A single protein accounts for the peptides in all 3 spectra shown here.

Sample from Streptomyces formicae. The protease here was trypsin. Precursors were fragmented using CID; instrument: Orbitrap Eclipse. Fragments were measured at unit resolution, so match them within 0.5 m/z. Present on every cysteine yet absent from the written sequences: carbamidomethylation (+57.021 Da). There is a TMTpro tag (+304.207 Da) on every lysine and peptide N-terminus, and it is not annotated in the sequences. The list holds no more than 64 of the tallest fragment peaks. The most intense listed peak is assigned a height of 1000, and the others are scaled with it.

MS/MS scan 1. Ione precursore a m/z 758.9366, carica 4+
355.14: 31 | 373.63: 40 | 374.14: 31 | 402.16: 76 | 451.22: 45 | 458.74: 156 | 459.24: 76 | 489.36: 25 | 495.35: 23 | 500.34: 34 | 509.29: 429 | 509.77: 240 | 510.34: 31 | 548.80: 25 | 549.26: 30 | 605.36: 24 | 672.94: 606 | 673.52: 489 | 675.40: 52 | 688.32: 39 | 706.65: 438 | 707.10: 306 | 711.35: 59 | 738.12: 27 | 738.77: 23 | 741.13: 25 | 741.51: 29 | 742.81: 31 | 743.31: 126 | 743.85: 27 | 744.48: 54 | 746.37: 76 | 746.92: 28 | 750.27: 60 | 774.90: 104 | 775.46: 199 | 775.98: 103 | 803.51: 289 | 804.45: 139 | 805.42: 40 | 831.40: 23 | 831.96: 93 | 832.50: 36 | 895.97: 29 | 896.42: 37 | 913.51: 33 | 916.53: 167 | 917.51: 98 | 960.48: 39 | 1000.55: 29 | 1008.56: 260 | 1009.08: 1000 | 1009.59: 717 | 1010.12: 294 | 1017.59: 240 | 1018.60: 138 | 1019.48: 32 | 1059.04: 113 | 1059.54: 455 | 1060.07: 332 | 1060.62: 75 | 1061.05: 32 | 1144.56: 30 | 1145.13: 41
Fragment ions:
mz,ion
451.22,y1+ +K
774.90,y12++
831.96,y13++ +I
1009.08,y16++ +PEQ
672.94,y16+++
1059.54,y17++ +T
706.65,y17+++
489.36,b2+ +AI
675.40,b4+ +AD
803.51,b6+ +AG
916.53,b7+ +I
458.74,b7++
1017.59,b8+ +T
509.29,b8++
743.31,b12++
804.45,b6+ isotope
917.51,b7+ isotope
1018.60,b8+ isotope
Best hit: AIADAGITPEQIGAVIVSTVSHFK
How sure: near certain, 99%
Other candidates: none

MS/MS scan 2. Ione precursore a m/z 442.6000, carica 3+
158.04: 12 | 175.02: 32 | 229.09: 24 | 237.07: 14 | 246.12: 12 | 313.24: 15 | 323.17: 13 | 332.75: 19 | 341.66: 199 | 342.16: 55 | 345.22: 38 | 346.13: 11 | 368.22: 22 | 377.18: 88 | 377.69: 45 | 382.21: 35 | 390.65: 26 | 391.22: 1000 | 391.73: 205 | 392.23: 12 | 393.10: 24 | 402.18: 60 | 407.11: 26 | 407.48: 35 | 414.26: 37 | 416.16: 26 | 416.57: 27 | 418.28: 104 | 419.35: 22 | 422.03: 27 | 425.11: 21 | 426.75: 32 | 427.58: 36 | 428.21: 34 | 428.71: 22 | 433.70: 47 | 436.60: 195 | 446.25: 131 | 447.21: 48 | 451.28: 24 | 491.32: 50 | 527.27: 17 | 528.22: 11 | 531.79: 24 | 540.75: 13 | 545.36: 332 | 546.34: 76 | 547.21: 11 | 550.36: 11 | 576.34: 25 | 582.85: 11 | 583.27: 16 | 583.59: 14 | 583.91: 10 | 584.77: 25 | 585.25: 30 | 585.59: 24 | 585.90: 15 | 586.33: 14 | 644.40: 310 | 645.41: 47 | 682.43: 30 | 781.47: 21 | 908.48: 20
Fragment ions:
mz,ion
175.02,y1+ +R
345.22,y3+ +VA
446.25,y4+ +T
545.36,y5+ +V
682.43,y6+ +H
341.66,y6++
908.48,y8+ +PE
418.28,b1+ +L
644.40,b3+ +PE
781.47,b4+ +H
391.22,b4++
491.32,b6++ +VT
576.34,b8++ +VA
229.09,y2-NH3+
428.21,y4-H2O+
436.60,precursor-H2O+++
419.35,b1+ isotope
447.21,y4+ isotope
546.34,y5+ isotope
645.41,b3+ isotope
Best hit: LPEHVTVAR
How sure: near certain, 99%
Other candidates: none

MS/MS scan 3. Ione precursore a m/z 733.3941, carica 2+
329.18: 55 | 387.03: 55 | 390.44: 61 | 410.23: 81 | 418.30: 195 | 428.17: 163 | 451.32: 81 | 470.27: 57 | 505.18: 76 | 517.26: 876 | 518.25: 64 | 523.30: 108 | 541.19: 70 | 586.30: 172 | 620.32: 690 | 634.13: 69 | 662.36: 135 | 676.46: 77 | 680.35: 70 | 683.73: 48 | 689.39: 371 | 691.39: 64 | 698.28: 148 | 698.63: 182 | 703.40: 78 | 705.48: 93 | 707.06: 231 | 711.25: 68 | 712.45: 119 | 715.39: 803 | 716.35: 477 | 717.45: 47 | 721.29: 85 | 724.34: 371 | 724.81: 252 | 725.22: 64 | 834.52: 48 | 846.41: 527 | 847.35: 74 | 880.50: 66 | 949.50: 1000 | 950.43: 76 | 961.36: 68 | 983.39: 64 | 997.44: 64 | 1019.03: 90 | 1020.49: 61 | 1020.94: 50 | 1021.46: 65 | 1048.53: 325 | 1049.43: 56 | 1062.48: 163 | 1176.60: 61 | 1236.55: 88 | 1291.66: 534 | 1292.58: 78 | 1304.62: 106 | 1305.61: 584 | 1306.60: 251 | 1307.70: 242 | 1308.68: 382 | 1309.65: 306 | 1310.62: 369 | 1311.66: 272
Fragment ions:
mz,ion
517.26,y4+
846.41,y7+ +LTD
961.36,y8+ +D
1048.53,y9+ +S
418.30,b1+ +L
505.18,b2+ +S
620.32,b3+ +D
834.52,b5+ +LT
949.50,b6+ +D
1062.48,b7+ +L
1176.60,b8+ +N
1291.66,b9+ +D
715.39,b4-H2O+
705.48,a4+
724.34,precursor-H2O++
518.25,y4+ isotope
716.35,b4-H2O+ isotope
847.35,y7+ isotope
950.43,b6+ isotope
1049.43,y9+ isotope
1292.58,b9+ isotope
Best hit: LSDLTDLNDR
How sure: near certain, 98%
Other candidates: none

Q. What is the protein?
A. Beta-ketoacyl-[acyl-carrier-protein] synthase III (fabH, A0A291Q7T2).

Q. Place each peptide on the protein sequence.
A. AIADAGITPEQIGAVIVSTVSHFK (72-95), LSDLTDLNDR (152-161), LPEHVTVAR (274-282).

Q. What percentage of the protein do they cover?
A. 43 of the 333 residues, or 13%.